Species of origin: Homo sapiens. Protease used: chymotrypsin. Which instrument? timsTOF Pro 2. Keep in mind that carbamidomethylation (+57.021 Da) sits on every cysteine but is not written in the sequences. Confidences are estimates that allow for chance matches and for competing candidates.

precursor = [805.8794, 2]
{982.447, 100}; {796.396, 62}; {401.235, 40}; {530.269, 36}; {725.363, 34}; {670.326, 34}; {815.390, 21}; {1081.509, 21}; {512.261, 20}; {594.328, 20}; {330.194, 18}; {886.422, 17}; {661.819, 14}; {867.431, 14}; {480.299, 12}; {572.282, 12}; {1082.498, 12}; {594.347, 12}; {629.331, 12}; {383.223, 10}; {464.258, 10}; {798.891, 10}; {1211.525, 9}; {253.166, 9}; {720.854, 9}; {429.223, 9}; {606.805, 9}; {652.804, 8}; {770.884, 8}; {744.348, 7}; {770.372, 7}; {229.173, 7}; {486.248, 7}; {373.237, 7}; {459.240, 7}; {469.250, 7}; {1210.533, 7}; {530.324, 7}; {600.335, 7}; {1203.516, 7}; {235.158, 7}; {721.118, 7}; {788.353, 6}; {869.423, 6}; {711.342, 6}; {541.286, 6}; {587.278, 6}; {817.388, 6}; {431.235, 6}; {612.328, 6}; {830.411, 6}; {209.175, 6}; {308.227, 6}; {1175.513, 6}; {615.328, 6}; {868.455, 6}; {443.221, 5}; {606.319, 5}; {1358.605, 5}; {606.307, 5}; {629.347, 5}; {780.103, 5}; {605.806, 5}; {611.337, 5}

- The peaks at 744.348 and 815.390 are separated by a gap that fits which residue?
  The residue matching the gap of 71.042 is alanine (A), residue mass 71.037.

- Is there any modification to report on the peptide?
  The answer is no.

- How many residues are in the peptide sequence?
  Peptide length = 15 residues.

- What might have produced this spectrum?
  {"ATVEEVDAAMNARPH": "very strong, 99%"}

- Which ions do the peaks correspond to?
  982.447: y9
796.396: y7
530.269: b5
725.363: y6
670.326: y12++
815.390: b8
1081.509: y10
594.328: y5
886.422: b9
661.819: y12-NH3++
867.431: y8
1082.498: y10 isotope
629.331: b6
1211.525: y11 isotope
770.884: y14++ isotope
744.348: b7
770.372: y14++
1210.533: y11
711.342: y13-NH3++
541.286: y10++
606.319: y11++ isotope
1358.605: b13
606.307: y11++ isotope
605.806: y11++

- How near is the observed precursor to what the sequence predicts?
  The deviation from the calculated m/z of 805.8832 is -4.7 ppm.

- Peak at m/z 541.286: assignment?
  The identity of the m/z 541.286 peak is y10++: the last 10 residues (VDAAMNARPH), charge 2+.

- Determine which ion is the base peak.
  m/z 982.447 corresponds to y9, i.e. the last 9 residues (DAAMNARPH), charge 1+.